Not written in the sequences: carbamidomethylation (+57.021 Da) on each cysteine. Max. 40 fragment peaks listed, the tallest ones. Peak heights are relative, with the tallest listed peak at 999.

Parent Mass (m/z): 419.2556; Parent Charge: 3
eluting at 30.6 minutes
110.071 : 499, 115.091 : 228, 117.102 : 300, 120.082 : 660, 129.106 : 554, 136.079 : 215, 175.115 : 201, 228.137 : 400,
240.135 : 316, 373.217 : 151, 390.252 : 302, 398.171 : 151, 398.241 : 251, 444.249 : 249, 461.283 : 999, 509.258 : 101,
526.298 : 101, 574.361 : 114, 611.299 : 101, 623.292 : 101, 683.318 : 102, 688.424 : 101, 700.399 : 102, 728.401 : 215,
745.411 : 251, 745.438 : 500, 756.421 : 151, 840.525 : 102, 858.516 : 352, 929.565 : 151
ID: VQVALGNIASKR
Certainty: 99%
Modifications: none
Molecular formula: C54H98N18O16
Calculated mass: 1254.7408 Da
Mass error: +3.3 ppm
Intensity explained: 46%
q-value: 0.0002
Precursor neutral mass: 1254.745 Da
Ions assigned:
y4	461.28
y7	745.44
b2	228.14
y8	858.52
y3	390.25
b4	398.24
y4-NH3	444.25
y7-NH3	728.40
y7^2	373.22
y9	929.57
y5	574.36

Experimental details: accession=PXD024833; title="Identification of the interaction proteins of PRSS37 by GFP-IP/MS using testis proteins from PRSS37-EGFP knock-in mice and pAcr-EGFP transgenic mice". Organism: Mus musculus. Recorded for this sample: material: testis; genotype: PRSS37-EGFP knock-in heterozygous; extract: anti-GFP immunoprecipitation. Digested with trypsin. Spectrometer: TripleTOF 5600.